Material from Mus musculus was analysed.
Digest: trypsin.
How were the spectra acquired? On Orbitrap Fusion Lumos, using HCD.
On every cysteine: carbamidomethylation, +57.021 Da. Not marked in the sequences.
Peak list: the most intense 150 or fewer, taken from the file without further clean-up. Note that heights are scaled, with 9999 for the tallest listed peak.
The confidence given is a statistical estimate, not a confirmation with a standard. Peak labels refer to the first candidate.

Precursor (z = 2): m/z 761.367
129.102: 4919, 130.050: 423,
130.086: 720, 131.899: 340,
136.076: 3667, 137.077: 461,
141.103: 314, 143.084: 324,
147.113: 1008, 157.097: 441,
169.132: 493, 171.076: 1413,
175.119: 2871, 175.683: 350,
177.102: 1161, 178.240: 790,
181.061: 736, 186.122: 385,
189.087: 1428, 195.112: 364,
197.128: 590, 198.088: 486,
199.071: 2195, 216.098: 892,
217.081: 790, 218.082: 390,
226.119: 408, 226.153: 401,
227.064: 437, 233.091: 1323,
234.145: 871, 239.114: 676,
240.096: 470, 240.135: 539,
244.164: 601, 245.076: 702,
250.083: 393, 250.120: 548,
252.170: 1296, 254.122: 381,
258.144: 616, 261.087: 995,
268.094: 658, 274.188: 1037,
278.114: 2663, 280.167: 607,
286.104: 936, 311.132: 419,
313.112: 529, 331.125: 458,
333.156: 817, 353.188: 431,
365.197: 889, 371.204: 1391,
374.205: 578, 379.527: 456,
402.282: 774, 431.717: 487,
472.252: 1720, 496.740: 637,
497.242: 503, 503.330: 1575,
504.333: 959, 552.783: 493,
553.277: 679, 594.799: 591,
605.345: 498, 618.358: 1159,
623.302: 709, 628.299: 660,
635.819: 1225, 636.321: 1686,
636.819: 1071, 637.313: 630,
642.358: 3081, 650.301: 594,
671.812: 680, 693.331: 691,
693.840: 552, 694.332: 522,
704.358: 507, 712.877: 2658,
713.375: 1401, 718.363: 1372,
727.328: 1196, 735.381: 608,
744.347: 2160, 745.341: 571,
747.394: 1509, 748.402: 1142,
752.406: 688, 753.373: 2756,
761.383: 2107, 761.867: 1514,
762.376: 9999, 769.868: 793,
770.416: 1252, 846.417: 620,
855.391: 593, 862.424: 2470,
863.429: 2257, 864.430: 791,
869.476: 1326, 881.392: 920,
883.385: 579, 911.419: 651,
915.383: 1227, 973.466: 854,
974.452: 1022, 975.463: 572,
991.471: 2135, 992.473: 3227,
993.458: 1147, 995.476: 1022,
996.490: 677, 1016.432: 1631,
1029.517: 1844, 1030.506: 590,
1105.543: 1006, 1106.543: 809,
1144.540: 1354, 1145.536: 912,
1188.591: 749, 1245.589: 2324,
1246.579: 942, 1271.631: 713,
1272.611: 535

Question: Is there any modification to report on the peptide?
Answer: Modifications to report: none.

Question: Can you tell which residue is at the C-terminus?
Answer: Residue: arginine (R).

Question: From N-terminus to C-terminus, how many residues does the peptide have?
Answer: 13 residues.

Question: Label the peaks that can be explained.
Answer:
175.119	y1
198.088	b2-H2O
199.071	b2-NH3
216.098	b2
274.188	y2
365.197	y6-H2O^2+
374.205	y6^2+
402.282	y3
431.717	y7^2+
503.330	y4
504.333	y4 13C
552.783	y9^2+
594.799	y10-NH3^2+
618.358	y5
747.394	y6
748.402	y6 13C
862.424	y7
863.429	y7 13C
864.430	y7 13C2
973.466	y8-H2O
974.452	y8-NH3
975.463	y8-NH3 13C
991.471	y8

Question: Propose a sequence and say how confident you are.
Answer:
* TNTTIEDEDTKVR (90%)

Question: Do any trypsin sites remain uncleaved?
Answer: 1, C-terminal to K11.

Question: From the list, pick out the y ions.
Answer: y1, y2, y3, y4, y5, y6, y7, y8 and y9.